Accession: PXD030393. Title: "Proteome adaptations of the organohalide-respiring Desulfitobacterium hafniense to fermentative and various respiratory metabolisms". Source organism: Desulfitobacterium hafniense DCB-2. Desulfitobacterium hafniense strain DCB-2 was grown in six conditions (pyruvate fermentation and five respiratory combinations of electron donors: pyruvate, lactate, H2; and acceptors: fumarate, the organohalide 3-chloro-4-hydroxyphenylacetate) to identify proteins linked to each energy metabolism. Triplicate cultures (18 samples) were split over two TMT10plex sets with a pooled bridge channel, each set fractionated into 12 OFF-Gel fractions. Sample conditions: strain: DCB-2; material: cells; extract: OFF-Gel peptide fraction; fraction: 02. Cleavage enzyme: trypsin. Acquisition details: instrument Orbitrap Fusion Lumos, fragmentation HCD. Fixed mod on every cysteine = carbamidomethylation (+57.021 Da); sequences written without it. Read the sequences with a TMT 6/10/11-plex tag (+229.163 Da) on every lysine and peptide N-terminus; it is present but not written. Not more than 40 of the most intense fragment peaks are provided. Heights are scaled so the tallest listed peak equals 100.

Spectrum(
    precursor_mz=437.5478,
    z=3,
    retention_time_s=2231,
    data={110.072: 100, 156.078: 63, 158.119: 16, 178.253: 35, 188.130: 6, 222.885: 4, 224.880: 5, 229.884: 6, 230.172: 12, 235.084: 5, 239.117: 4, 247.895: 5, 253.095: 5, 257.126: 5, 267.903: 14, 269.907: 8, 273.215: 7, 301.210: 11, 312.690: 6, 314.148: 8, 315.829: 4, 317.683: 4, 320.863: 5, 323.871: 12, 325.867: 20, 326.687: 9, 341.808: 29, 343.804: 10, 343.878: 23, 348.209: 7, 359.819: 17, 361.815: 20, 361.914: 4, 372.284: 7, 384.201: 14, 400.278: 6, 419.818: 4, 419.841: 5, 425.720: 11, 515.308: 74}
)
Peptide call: AVDHDTEGTH
Confidence in the match: very high
Competing matches: n/a
Calculated mass: 1309.6101 Da
Share of listed intensity explained: 56%
Bond coverage: 8 of 9
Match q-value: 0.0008
Protein: Ribonuclease Y (rny, Q24W62)
Protein's organism: Desulfitobacterium hafniense
Peptide ends: one end was not made by the enzyme
Assigned peaks: 156.08 y1+, 257.13 y2+, 314.15 y3+, 301.21 b1+, 400.28 b2+, 515.31 b3+, 326.69 b4++, 384.20 b5++, 239.12 y2-H2O+, 317.68 b4-H2O++, 425.72 b6-H2O++, 273.22 a1+, 372.28 a2+, 253.10 internal DH, 110.07 immonium H, 230.17 intact tag